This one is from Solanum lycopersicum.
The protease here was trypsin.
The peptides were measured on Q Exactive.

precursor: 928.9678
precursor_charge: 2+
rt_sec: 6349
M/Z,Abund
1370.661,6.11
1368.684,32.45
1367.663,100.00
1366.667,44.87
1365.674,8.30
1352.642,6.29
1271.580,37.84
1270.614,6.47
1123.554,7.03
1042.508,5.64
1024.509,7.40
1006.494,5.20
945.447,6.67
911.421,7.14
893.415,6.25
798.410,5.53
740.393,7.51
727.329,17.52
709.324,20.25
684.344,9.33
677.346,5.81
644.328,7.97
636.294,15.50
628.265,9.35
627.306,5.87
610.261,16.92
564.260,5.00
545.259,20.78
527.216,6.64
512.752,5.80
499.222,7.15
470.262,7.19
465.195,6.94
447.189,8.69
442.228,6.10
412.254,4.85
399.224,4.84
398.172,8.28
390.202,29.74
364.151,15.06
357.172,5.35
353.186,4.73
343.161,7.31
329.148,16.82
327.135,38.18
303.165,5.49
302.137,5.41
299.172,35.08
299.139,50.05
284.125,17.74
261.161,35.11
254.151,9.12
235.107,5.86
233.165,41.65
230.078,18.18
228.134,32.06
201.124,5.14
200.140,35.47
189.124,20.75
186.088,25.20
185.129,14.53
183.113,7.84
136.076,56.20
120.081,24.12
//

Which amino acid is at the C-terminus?
Residue: glycine (G).

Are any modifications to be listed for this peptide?
None.

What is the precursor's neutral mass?
1855.921 Da, where the mass equals 2 times (m/z − 1.00728).

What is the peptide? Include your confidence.
YYAETVTTLNDVLANLG
Match probability: 99%
Alternative assignments: n/a

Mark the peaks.
136.076 [imm(Y)], 299.139 [a2], 327.135 [b2], 1271.580 [b11], 299.172 [int. LAN], 189.124 [y2], 709.324 [b6-H2O], 284.125 [int. AET-H2O], 727.329 [b6], 610.261 [b5-H2O], 329.148 [int. NDV], 364.151 [int. YAE], 628.265 [b5], 398.172 [b3], 1024.509 [b9-H2O], 343.161 [int. LND], 470.262 [y5-NH3], 499.222 [a4], 911.421 [b8-H2O], 527.216 [b4], 1352.642 [b12-H2O], 1370.661 [b12], 442.228 [int. LNDV], 1042.508 [b9], 798.410 [y8-NH3], 303.165 [y3], 302.137 [int. AET], 357.172 [y4-NH3], 412.254 [int. LANL], 399.224 [int. DVLA]

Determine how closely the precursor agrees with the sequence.
The computed m/z is 928.9675; the error is therefore +0.4 ppm.

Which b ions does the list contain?
b2, b3, b4, b5, b6, b9, b11 and b12.

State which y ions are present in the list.
y2 and y3.